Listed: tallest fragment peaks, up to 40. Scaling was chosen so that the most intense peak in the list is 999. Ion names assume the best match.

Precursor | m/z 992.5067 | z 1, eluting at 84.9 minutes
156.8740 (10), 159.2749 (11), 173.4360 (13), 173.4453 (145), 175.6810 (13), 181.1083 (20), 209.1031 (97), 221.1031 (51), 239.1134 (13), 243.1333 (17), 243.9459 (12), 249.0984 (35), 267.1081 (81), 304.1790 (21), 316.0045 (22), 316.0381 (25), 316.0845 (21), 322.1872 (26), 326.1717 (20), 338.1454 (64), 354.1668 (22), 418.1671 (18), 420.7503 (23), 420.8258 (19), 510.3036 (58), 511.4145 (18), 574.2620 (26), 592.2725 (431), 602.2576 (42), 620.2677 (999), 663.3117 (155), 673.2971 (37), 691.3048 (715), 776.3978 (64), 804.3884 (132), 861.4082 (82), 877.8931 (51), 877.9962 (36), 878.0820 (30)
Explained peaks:
int(HA-CO) 181.11
int(HA) 209.10
int(EH-CO) 239.11
int(EI) 243.13
int(EH-H2O) 249.10
int(EH) 267.11
int(HAL) 322.19
a3+ 326.17
int(EHA) 338.15
b3+ 354.17
y5+ 510.30
a5+ 592.27
b5-H2O+ 602.26
b5+ 620.27
a6+ 663.31
b6-H2O+ 673.30
b6+ 691.30
a7+ 776.40
b7+ 804.39
b8+ 861.41
Putative peptide: [Gln->pyro-Glu]-QEIEHALGL
Reliability: 99%
Also possible: -
Modified residues: cyclisation to pyroglutamate on the N-terminus; Formula: C44H69N11O15; Error: +2.0 ppm; Cleavages seen: 6 of 8; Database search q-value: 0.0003; Protein: Exocyst complex component 4 (EXOC4, Q96A65); Position in protein: 508-516; Taxon: Homo sapiens; Measured neutral mass: 991.499 Da

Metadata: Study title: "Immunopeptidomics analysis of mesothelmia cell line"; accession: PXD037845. Source organism: Homo sapiens. Cryomilled cells lysed in IGEPAL buffer; HLA-I complexes captured with W6/32 antibody, eluted with 10% acetic acid, RP-HPLC fractionated into 48 fractions concatenated to 10; nanoLC C18 Orbitrap Fusion DDA, HCD, no enzyme. These peptides were analyzed without prior protease digestion. Instrument: Orbitrap Fusion.